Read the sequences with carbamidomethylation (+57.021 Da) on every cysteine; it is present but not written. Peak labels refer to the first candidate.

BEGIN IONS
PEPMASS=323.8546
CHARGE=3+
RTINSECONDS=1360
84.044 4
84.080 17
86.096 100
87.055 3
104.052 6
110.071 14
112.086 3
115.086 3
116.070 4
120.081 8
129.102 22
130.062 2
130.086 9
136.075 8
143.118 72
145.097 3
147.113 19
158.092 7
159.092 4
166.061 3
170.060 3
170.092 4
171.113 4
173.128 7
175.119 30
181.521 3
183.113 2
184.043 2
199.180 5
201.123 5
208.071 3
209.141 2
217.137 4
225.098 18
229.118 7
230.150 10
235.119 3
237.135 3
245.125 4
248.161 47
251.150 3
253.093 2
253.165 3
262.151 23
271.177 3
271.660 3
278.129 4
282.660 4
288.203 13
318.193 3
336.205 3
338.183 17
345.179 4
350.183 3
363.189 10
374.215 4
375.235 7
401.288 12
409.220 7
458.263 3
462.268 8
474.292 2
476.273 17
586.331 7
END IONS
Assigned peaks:
86.096,immonium L/I
110.071,immonium H
112.086,immonium R-NH3
158.092,y1-NH3
175.119,y1
225.098,b2
245.125,y2-NH3
262.151,y2
338.183,b3
375.235,y3
409.220,b4
462.268,y4
First choice: SHLAVSLSR
Confidence in the match: 99%
Calculated mass: 968.5403 Da | Explained intensity: 37% | Bonds covered: 7 of 8 | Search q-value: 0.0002 | Protein: Uncharacterized protein (TGME49_239400, A0A125YXW8) | Organism: Toxoplasma gondii | Observed mass: 968.542 Da | Order taken from the database: S1-H2

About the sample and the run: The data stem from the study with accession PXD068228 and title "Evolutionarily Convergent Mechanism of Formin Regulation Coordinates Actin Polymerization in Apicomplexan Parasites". The sample was prepared from Toxoplasma gondii ME49. Conditions of this sample: strain: ME49; extract: in-gel tryptic digest. Digestion was done with trypsin. Spectra from Orbitrap Eclipse.